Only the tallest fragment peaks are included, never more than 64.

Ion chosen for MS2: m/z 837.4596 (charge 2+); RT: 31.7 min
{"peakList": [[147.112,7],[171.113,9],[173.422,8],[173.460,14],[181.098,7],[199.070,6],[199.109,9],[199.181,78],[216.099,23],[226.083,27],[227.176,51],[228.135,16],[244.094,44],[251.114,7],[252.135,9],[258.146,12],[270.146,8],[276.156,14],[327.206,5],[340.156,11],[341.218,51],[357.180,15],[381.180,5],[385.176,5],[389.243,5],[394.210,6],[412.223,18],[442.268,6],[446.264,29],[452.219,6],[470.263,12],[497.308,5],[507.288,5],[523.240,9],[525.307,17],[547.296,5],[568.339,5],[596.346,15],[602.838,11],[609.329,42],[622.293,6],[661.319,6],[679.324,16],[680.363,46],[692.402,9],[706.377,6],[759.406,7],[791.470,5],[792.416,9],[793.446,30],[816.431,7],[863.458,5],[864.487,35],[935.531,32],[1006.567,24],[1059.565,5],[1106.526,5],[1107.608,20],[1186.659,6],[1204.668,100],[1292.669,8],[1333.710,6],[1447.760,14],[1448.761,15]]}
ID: IINEPTAAALAYGLEK, near certain
Mods: none
Monoisotopic mass: 1672.9036 Da
Matched intensity: 82%
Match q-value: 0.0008
Protein: Chaperone protein DnaK (dnaK, Q8RH05)
Position in protein: 144-159
Protein's organism: Fusobacterium nucleatum
Measured neutral mass: 1672.905 Da
Order not fixed by the main ion series: none
Labelled peaks:
147.112 y1
171.113 int. GL
181.098 int. PT-H2O
199.109 int. PT
199.181 a2
216.099 int. NE-CO
226.083 int. NE-H2O
227.176 b2
228.135 int. IN
244.094 int. NE
252.135 int. PTA-H2O
258.146 y2-H2O
270.146 int. PTA
276.156 y2
327.206 int. AAAL
341.218 b3
357.180 int. INE
389.243 y3
412.223 int. PTAAA
442.268 a4
446.264 y4
470.263 b4
525.307 int. PTAAAL
602.838 y12²⁺
609.329 y5
680.363 y6
792.416 b8-H2O
793.446 y7
863.458 b9-H2O
864.487 y8
935.531 y9
1006.567 y10
1107.608 y11
1186.659 y12-H2O
1204.668 y12
1333.710 y13
1447.760 y14
1448.761 y14 isotope

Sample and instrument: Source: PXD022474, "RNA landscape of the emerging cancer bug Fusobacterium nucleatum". This one is from Fusobacterium nucleatum subsp. nucleatum ATCC 23726. Sample details: strain: ATCC 23726. The peptides come from proteins digested with trypsin. The measurements used Orbitrap Fusion as the mass spectrometer and HCD for fragmentation.